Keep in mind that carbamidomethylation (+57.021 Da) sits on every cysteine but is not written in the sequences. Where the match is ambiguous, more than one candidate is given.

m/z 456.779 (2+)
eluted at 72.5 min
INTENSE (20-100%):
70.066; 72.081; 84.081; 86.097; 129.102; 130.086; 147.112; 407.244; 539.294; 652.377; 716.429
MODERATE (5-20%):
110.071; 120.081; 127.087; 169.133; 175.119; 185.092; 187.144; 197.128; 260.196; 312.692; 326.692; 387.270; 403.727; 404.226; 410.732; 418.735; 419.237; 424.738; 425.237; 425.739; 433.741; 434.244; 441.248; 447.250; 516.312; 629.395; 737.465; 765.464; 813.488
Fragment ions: y1 175.12, y3 387.27, y4 516.31, y5 629.40, y6 716.43, y7 813.49, y7(2+) 407.24, b2 197.13, a2 169.13, internal PS 185.09, immonium P 70.07, immonium V 72.08, immonium L/I 86.10
Match: VPSLEIVR
ID confidence: 99%
Mods: none | Theoretical neutral mass: 911.5440 Da | Matched intensity: 46% | Backbone bonds with an ion: 6 of 7 | From protein: Glutamate-1-semialdehyde 2,1-aminomutase (hemL, A0ABM5LZJ0) | Position in protein: 106-113

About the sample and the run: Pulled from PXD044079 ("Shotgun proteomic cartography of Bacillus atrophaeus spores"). The material is from Bacillus atrophaeus ATCC 9372. Recorded for this sample: strain: ATCC 9372; material: spores; extract: SDS-PAGE single band, trypsin digest. The digest was prepared with trypsin. Note that the instrument was Q Exactive HF.